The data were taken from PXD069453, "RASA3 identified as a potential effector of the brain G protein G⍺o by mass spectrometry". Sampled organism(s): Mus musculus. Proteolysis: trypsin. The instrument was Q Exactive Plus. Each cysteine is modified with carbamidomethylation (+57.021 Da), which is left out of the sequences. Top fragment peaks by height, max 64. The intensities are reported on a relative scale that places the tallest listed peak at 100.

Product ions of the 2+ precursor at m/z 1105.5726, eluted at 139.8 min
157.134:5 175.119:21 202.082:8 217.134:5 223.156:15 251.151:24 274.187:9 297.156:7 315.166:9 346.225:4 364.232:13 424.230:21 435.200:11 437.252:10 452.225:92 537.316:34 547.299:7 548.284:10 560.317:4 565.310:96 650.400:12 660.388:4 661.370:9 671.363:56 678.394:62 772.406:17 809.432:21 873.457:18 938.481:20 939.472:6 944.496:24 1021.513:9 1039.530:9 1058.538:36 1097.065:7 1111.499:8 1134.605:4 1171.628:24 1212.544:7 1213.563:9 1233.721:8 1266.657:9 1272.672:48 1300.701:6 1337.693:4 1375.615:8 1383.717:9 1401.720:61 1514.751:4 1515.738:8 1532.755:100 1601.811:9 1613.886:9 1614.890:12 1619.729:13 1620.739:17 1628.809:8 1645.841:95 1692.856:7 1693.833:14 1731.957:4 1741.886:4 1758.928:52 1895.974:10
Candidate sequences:
- NSLHLLMETLNATTPHYVR, probability 0.99
Monoisotopic mass: 2209.1314 Da
Error: -0.3 ppm
Explained intensity: 88%
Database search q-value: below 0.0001
Protein match: Unconventional myosin-Va (Myo5a, Q99104)
Residues: 641-659
Protein's organism: Mus musculus
Interpreted peaks: {"y1": 175.119, "y2": 274.187, "y3": 437.252, "y5": 671.363, "y6": 772.406, "y7": 873.457, "y8": 944.496, "y9": 1058.538, "y10": 1171.628, "y11": 1272.672, "y12": 1401.720, "y13": 1532.755, "y14": 1645.841, "y15": 1758.928, "y16": 1895.974, "b2": 202.082, "b3": 315.166, "b4": 452.225, "b5": 565.310, "b6": 678.394, "b7": 809.432, "b8": 938.481, "b9": 1039.530, "b11": 1266.657, "b12": 1337.693, "y12-H2O": 1383.717, "y13-H2O": 1514.751, "y13-NH3": 1515.738, "y14-NH3": 1628.809, "y15-NH3": 1741.886, "b3-H2O": 297.156, "b4-NH3": 435.200, "b5-H2O": 547.299, "b5-NH3": 548.284, "b6-H2O": 660.388, "b6-NH3": 661.370, "b9-H2O": 1021.513, "b10-H2O": 1134.605, "a4": 424.230, "a5": 537.316, "a6": 650.400, "precursor-NH3²⁺": 1097.065, "LH-CO internal": 223.156, "LH internal": 251.151, "LHL internal": 364.232}